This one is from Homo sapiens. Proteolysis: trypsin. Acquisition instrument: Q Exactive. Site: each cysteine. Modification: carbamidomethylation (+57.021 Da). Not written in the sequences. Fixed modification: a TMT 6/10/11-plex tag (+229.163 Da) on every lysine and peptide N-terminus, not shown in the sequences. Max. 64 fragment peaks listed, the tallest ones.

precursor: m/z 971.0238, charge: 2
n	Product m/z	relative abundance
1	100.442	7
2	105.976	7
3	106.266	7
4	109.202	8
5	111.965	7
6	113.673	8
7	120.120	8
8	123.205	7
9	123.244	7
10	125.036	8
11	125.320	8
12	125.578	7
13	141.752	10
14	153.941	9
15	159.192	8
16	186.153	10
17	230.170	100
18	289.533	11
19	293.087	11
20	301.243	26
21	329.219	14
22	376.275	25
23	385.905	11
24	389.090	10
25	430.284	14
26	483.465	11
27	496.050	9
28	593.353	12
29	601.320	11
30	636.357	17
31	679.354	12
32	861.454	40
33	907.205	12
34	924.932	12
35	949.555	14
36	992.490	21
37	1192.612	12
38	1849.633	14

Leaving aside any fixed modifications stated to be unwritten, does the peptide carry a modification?
No.

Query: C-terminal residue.
K = lysine.

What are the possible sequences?
VTTSQDMLSIMEK (0.99)

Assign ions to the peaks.
mz,ion
376.275,y1
636.357,y3
949.555,y6
430.284,b2
861.454,b6
992.490,b7
1192.612,b9
301.243,a1
230.170,whole tag

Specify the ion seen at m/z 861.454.
The ion b6 gives the peak at m/z 861.454; it corresponds to the first 6 residues (VTTSQD), charge 1+.

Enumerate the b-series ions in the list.
b2, b6, b7 and b9.